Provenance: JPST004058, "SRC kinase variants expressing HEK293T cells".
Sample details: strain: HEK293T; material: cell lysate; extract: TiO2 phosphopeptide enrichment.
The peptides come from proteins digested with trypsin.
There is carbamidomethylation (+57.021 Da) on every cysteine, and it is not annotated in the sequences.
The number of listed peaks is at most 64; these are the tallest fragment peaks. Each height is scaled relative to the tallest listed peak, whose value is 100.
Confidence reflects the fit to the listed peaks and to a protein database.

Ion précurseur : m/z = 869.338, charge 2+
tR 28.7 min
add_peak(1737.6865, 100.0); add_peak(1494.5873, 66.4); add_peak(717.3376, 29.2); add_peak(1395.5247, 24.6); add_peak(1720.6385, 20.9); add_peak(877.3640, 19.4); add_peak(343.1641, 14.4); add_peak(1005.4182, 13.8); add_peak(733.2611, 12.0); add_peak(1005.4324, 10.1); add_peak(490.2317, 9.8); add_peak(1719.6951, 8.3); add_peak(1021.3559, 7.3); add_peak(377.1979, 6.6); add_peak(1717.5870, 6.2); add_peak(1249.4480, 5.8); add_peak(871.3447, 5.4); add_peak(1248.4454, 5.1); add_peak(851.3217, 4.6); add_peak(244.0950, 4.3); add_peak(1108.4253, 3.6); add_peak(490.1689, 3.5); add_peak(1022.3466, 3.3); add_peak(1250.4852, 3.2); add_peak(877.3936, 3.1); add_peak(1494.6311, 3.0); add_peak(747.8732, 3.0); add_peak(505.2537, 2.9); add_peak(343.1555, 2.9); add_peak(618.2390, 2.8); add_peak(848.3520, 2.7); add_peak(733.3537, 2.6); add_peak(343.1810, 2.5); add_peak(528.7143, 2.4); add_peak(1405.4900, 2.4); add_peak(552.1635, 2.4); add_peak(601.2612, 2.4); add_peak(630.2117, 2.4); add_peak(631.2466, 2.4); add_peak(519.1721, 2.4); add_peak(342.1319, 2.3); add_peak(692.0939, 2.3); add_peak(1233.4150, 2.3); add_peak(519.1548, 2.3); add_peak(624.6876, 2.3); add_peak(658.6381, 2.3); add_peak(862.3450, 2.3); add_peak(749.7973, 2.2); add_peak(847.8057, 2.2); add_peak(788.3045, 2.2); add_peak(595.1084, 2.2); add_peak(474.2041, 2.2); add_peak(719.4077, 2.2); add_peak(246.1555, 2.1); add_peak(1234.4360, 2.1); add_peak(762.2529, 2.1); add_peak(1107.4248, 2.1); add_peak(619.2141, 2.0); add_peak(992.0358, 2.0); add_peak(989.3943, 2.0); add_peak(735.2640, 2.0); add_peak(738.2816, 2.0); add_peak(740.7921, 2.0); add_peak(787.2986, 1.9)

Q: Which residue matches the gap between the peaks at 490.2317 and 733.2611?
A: The difference is 243.0294, which corresponds to tyrosine (Y) with phosphorylation, residue mass 243.0297.

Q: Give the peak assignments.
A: 1737.6865: p; 1494.5873: y11; 717.3376: y6; 1395.5247: y10; 877.3640: y7; 343.1641: b3; 1005.4182: y8; 733.2611: b5; 490.2317: b4; 1021.3559: b7; 377.1979: y3; 1249.4480: y9 isotope; 1248.4454: y9; 244.0950: b2; 505.2537: y4; 1233.4150: b9; 246.1555: y2; 619.2141: internal-EVFY[+79.9663]

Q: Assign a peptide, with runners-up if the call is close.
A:
1. NEVFY[+79.9663]QCPDQMAR | confident, 99%

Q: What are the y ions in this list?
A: y2, y3, y4, y6, y7, y8, y9, y10 and y11.